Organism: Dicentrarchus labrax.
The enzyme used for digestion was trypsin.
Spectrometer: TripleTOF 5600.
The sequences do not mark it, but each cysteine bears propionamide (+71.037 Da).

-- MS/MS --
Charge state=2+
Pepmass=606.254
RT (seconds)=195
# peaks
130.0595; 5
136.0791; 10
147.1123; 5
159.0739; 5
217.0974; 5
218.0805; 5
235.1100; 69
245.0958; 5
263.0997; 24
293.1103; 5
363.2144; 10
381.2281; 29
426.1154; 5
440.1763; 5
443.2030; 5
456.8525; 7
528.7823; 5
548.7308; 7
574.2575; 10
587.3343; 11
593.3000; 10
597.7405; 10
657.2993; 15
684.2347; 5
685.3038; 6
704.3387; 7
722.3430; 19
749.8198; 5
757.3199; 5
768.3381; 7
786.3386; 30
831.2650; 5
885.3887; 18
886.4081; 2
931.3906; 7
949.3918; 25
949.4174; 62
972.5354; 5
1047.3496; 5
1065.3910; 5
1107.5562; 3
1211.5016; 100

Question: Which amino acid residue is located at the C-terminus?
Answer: The residue is lysine (K).

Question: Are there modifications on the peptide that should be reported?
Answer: Yes, modified as follows: oxidation on M5.

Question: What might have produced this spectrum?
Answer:
* DFYEM(ox)EPHK: 0.99

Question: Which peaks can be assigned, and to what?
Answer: 147.1123 y1 | 235.1100 a2 | 245.0958 b2-18 | 263.0997 b2 | 293.1103 int. YE | 363.2144 y3-18 | 381.2281 y3 | 440.1763 int. FYE | 574.2575 precursor-64^2 | 593.3000 y5-64 | 597.7405 precursor-17^2 | 657.2993 y5 | 684.2347 b5-18 | 722.3430 y6-64 | 768.3381 y6-18 | 786.3386 y6 | 931.3906 y7-18 | 949.4174 y7 | 1065.3910 b8 | 1211.5016 precursor

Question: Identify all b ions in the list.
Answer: b2 and b8.